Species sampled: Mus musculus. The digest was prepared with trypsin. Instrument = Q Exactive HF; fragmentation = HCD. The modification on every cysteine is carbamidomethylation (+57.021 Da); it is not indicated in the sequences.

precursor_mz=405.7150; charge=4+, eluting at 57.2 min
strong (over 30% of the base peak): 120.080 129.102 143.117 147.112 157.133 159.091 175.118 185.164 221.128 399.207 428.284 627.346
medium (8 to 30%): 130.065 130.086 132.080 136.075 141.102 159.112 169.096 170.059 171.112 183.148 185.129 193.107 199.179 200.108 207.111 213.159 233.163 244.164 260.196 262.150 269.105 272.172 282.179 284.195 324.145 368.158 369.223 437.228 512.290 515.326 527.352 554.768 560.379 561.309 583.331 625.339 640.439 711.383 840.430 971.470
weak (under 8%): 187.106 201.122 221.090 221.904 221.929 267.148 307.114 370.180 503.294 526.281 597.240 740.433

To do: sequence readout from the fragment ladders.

Neutral mass 1618.831 Da (precursor m/z 405.7150, 4+).

y ladder from the C-terminus, baseline water + proton = 19.018:
y1 175.118: +156.100 = R
y2 262.150: +87.032 = S
y3 399.207: +137.057 = H
y4 512.290: +113.083 = L/I
y5 583.331: +71.041 = A
y6 711.383: +128.052 = Q
y7 840.430: +129.047 = E
y8 971.470: +131.040 = M
Last y -> MH+ (whole peptide): 648.37 = an unresolved gap

That gives [648.37]MEQALHSR; these steps do not settle the rest. Leu and Ile weigh the same, so both are written L.

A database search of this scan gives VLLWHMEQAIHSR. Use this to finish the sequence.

VLLWH accounts for the 648.37 gap (calc. 648.375).
The peptide's calculated mass is 1618.840 Da.

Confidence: 99%
Explained peaks: 159.091 is imm(W), 175.118 is y1, 185.164 is a2, 200.108 is y3++, 213.159 is b2, 262.150 is y2, 370.180 is y9+++, 399.207 is y3, 437.228 is int(LWH), 512.290 is y4, 554.768 is y9++, 583.331 is y5, 711.383 is y6, 840.430 is y7, 971.470 is y8